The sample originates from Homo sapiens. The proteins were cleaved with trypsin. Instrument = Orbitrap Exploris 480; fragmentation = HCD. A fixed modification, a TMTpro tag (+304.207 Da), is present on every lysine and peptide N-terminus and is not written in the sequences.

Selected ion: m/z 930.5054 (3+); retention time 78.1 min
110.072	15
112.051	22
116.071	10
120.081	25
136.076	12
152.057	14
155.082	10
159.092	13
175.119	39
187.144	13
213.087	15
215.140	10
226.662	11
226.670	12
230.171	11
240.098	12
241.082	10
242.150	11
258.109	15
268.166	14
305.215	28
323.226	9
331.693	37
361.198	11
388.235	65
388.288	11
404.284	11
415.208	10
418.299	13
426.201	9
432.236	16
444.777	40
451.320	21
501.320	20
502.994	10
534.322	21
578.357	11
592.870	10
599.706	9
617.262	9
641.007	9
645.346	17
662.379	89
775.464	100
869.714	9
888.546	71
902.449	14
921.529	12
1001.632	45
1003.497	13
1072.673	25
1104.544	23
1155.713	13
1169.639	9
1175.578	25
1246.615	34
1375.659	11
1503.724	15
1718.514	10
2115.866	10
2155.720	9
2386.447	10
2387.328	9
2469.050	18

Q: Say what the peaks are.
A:
immonium W	159.092
y_1	175.119
int. TL-28	187.144
int. TL	215.140
int. QE-18	240.098
int. QL	242.150
int. QE	258.109
intact tag	305.215
y_2	361.198
y_3-17	415.208
y_3	432.236
b_2	534.322
y_5	645.346
b_3	662.379
b_4	775.464
b_5	888.546
y_7	902.449
b_6	1001.632
y_8	1003.497
b_7	1072.673
y_9	1104.544
b_8-18	1155.713
y_10	1175.578
y_11	1246.615
y_12	1375.659
y_13	1503.724

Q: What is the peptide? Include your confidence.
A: TQQLLLATLQEAATTQENVAWR, probability 99%

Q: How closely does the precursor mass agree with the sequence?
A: Error -3.6 ppm vs. calculated m/z 930.5087.

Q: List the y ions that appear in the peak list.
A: y1, y2, y3, y5, y7, y8, y9, y10, y11, y12 and y13.

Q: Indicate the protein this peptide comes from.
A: Ubiquinol-cytochrome-c reductase complex assembly factor 3 (UQCC3, Q6UW78), residues 56 to 77.